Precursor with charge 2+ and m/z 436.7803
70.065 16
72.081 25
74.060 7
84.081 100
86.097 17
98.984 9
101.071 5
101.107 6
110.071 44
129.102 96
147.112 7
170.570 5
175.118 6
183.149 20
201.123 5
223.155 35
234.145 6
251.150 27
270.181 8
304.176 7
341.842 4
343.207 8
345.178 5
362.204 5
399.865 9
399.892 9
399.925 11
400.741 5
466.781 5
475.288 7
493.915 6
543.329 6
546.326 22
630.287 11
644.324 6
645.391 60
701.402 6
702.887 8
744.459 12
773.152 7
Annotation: 147.112 y1 +K | 234.145 y2 +S | 362.204 y3 +Q | 475.288 y4 +L | 546.326 y5 +A | 645.391 y6 +V | 744.459 y7 +V | 129.102 y1-18 | 345.178 y3-17 | 101.107 a1 | 270.181 internal-VVA | 72.081 immonium V | 84.081 immonium K-17 | 86.097 immonium L/I | 101.071 immonium Q
Ranked matches:
1) KVVALQSK, probability 99%
Mods: none; Explained intensity: 58%; From protein: non-specific serine/threonine protein kinase (A0A3Q0KEX1); Precursor neutral mass: 871.546 Da

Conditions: Sample source (organism): Schistosoma mansoni. Dissected worm fragments were sonicated, denatured with RapiGest, reduced, alkylated and trypsin-digested; 700 ng of peptides per run were separated over a 90 min gradient on a Q Exactive HF in positive mode with Top16 DDA. Experimental condition: material: esophageal fragment of adult worm; time: adult, 45 days after mouse infection. Digestion protease: trypsin. Instrument | Q Exactive HF.